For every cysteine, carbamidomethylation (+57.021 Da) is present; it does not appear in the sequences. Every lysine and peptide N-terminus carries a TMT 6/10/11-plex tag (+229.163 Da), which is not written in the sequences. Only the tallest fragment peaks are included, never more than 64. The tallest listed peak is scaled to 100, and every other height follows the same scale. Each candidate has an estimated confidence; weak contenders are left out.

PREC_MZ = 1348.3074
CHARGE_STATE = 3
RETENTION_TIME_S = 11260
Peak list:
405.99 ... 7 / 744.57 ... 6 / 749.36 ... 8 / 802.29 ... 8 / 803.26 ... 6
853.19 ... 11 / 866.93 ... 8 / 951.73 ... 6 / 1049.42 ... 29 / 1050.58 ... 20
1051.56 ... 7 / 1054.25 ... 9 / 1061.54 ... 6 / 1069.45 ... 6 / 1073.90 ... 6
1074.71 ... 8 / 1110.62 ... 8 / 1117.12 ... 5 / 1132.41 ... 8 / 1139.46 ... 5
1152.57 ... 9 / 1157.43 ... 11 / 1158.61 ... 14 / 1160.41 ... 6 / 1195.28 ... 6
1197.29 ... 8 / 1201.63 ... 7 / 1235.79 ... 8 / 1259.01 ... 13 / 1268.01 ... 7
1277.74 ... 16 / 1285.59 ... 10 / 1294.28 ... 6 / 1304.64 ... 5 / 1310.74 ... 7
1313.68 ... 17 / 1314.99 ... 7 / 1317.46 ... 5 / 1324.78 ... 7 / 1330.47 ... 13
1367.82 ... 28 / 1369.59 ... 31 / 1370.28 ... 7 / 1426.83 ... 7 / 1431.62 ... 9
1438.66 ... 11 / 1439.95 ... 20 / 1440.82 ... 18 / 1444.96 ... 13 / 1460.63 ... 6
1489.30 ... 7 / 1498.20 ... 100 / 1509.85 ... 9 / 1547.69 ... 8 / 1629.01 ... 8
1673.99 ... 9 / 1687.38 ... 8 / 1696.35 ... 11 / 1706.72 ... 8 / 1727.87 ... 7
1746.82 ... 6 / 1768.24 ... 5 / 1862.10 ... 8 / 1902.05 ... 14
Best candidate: AEASDVANAVWDGTDAVMLSAETAAGNFPVEAVTM[Oxidation]MR
Posterior probability: 45%
Other candidates: AEASDVANAVWDGTDAVMLSAETAAGNFPVEAVTMM[Oxidation]R [45%]
Same sequence; the site is what is uncertain.
Explained peaks (first sequence): {"b(28)^2": 1498.20, "y(9)": 1049.42, "y(9)+i": 1050.58, "b(17)": 1902.05, "b(23)-H2O^2 or b(23)-NH3^2": 1259.01, "y(13)": 1438.66, "b(10)": 1157.43, "y(7)": 853.19, "y(14)": 1509.85, "b(21)^2": 1152.57, "b(6)": 802.29, "y(11)": 1310.74, "b(24)-H2O^2": 1294.28, "b(10)-H2O": 1139.46, "b(20)^2": 1117.12}

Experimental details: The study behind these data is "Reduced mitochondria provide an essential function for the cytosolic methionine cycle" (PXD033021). Sample from Paratrimastix pyriformis. Proteins were subjected to digestion with trypsin. Spectra were recorded on Orbitrap Fusion using CID fragmentation. Fragment tolerance: 0.5 m/z.